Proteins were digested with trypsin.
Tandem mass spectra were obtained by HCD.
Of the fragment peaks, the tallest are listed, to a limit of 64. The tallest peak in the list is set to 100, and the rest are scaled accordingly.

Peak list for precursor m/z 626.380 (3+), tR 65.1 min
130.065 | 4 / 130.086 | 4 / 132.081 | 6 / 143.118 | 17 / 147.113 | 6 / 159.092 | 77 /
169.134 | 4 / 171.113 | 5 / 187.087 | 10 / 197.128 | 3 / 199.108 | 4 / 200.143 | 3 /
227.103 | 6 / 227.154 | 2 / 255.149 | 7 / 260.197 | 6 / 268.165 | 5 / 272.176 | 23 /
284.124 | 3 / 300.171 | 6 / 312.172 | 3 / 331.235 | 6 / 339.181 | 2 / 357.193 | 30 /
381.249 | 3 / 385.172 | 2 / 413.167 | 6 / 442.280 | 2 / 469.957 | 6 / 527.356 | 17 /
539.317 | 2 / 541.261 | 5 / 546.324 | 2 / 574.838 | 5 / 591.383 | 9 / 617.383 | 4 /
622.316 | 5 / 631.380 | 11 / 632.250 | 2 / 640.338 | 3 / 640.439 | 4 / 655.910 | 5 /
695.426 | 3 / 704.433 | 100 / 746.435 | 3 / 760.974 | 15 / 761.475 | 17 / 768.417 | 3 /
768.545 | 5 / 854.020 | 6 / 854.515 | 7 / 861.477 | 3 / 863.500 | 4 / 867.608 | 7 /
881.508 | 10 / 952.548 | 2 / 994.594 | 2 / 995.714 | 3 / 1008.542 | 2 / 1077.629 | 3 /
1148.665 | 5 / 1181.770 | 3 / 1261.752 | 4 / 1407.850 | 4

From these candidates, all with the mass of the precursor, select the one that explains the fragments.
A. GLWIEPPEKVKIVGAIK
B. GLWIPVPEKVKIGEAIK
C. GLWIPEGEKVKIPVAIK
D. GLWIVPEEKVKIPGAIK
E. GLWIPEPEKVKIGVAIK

Best fit: C

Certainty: very high, 99%
Ions assigned: y1-NH3 (130.086), a2 (143.118), y1 (147.113), Imm-W (159.092), int(PV-CO) (169.134), b2 (171.113), int(PV) (197.128), int(PE-CO) (199.108), int(PE) (227.103), y2 (260.197), int(PVA) (268.165), int(LW-CO) (272.176), int(PEG) (284.124), int(LW) (300.171), y3 (331.235), b3-H2O (339.181), b3 (357.193), int(IPVA) (381.249), int(PEGE) (413.167), y5 (527.356), int(PEGEK) (541.261), y11²⁺ (591.383), y6 (640.439), y12²⁺ (655.910), y13-H2O²⁺ (695.426), y13²⁺ (704.433), y14²⁺ (760.974), y14²⁺ isotope (761.475), y7 (768.545), y15²⁺ (854.020), y15²⁺ isotope (854.515), y8 (867.608), y9 (995.714), y11 (1181.770), y13 (1407.850)